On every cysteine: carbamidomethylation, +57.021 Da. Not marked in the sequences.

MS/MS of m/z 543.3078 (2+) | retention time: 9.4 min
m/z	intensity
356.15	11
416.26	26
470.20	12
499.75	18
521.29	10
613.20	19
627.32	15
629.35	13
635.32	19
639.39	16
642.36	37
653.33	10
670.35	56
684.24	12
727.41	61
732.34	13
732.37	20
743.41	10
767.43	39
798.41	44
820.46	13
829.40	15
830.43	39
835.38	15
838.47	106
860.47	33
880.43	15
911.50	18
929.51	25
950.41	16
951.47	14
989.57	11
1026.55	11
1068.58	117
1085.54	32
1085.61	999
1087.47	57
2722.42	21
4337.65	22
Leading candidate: RVSTPEQIR (fairly confident, 90%)
Modifications: none
Error: +2.0 ppm
Share of listed intensity explained: 62%
Order not fixed by the main ion series: P5-E6
Assignments: 416.26 [y3], 642.36 [y5], 653.33 [b6-NH3], 670.35 [b6], 743.41 [y6], 798.41 [b7], 830.43 [y7], 911.50 [b8], 929.51 [y8], 1085.61 [parent]

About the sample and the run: Taxonomy: Adineta vaga. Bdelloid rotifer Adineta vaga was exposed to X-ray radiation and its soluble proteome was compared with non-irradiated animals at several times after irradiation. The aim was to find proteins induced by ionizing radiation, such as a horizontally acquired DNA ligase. Experimental condition: material: whole animal soluble protein extract. The digesting enzyme was trypsin. MS instrument: timsTOF Pro.